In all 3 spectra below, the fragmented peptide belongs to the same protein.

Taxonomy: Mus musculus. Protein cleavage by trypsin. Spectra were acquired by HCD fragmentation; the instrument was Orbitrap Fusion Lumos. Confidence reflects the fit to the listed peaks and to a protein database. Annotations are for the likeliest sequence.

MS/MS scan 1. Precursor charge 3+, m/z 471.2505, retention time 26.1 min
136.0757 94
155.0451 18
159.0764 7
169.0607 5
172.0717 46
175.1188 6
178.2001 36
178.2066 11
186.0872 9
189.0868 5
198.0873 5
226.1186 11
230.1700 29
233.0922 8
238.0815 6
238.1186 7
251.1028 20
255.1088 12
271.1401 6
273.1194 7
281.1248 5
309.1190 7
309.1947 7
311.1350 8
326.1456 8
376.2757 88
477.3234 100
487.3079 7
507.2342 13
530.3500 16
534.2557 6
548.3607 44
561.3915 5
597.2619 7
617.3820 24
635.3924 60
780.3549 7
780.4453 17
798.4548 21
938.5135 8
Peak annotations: y(1) +K[+229.1629] 376.28; y(2) +T 477.32; y(3) +A 548.36; y(4) +S 635.39; y(5) +Y 798.45; b(2) +GN 172.07; b(3) +V 271.14; y(3)-H2O 530.35; y(4)-H2O 617.38; y(4)-H2O²⁺ 309.19; y(5)-H2O 780.45; y(7)-H2O 938.51; b(2)-NH3 155.05; b(4)-NH3 311.14; b(7)-NH3 597.26; internal-SA 159.08; internal-GQ 186.09; internal-YS-H2O 233.09; internal-YS 251.10; internal-GQS-H2O 255.11; internal-GQS 273.12; imm. Y 136.08; whole tag 230.17
Potential peptides: {"GNVGQSAYSATK[+229.1629]": "99%"}

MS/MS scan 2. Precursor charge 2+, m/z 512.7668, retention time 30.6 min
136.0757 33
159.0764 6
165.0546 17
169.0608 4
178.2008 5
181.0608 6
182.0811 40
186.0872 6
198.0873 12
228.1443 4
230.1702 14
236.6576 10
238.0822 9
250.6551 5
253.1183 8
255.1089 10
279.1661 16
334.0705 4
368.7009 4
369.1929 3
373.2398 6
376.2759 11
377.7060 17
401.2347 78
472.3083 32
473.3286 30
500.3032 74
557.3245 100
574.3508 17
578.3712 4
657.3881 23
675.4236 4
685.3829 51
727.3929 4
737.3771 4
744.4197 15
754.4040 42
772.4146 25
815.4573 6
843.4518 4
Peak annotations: y(1) +Y 182.08; y(2) +A 253.12; b(2) +[+229.1629]-GN 401.23; b(3) +V 500.30; b(4) +G 557.32; b(5) +Q 685.38; b(6) +S 772.41; b(7) +A 843.45; b(6)-H2O 754.40; a(2) 373.24; a(3) 472.31; a(5) 657.39; a(6) 744.42; a(7) 815.46; internal-SA 159.08; internal-GQ 186.09; imm. Y 136.08; whole tag 230.17
Potential peptides: {"[+229.1629]-GNVGQSAY": "99%"}

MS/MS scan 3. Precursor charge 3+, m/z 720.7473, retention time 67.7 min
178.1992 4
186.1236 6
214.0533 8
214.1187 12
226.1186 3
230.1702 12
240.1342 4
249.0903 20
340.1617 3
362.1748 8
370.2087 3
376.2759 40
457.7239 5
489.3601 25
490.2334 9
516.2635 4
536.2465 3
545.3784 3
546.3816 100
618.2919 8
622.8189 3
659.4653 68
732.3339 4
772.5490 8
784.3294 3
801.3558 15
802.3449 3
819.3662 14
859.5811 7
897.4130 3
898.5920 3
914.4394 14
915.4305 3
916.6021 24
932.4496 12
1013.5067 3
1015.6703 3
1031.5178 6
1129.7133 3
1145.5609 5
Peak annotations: y(1) +K[+229.1629] 376.28; y(2) +L 489.36; y(3) +G 546.38; y(4) +I 659.47; y(5) +I 772.55; y(6) +S 859.58; y(7) +G 916.60; y(8) +V 1015.67; y(9) +N 1129.71; b(2) +TM[+15.9949] 249.09; b(3) +I 362.17; b(4) +Q 490.23; b(5) +Q 618.29; b(7) +GG 732.33; b(8) +S 819.37; b(9) +I 932.45; b(10) +V 1031.52; b(11) +N 1145.56; y(7)-H2O 898.59; b(8)-H2O 801.36; b(8)-NH3 802.34; b(9)-H2O 914.44; b(9)-NH3 915.43; b(10)-H2O 1013.51; internal-VN-CO 186.12; internal-VN 214.12; internal-IQQ 370.21; whole tag 230.17
Potential peptides: {"TM[+15.9949]IQQGGSIVNVGSIIGLK[+229.1629]": "99%"}

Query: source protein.
3-oxoacyl-[acyl-carrier-protein] reductase (Cbr4, Q91VT4).

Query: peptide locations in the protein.
TMIQQGGSIVNVGSIIGLK (121-139), GNVGQSAY (140-147), GNVGQSAYSATK (140-151).

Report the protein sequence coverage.
31 of its 236 residues (13%).